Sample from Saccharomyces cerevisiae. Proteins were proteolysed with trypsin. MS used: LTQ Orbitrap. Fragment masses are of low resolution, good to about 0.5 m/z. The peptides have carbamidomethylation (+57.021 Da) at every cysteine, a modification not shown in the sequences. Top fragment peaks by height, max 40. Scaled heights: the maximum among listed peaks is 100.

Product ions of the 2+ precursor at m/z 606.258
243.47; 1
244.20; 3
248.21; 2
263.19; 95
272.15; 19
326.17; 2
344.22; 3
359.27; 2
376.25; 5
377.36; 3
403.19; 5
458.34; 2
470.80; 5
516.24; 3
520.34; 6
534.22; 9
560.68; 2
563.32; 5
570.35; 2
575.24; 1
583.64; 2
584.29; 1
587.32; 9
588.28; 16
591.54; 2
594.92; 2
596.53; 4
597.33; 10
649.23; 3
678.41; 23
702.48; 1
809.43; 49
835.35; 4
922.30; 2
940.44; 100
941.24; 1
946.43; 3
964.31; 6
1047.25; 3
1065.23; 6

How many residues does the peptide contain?
Residues: 10.

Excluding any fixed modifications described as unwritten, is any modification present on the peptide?
No, nothing to report.

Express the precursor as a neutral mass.
Applying (m/z − 1.00728) × 2 yields 1210.501 Da.

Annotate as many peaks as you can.
244.20: a3+
248.21: y2+
272.15: b3+
359.27: y3-H2O+
403.19: b4+
470.80: y7++
516.24: b5-H2O+
520.34: y8++
534.22: b5+
563.32: y4+
597.33: prec-H2O++
649.23: b6+
678.41: y5+
809.43: y6+
835.35: b7+
940.44: y7+
941.24: y7+ 13C
946.43: b8-H2O+
964.31: b8+

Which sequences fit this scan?
DGVMMDWETK
P(correct): 99%

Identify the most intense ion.
m/z 940.44 represents y7+, namely the last 7 residues (MMDWETK), charge 1+.

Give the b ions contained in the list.
b3, b4, b5, b6, b7 and b8.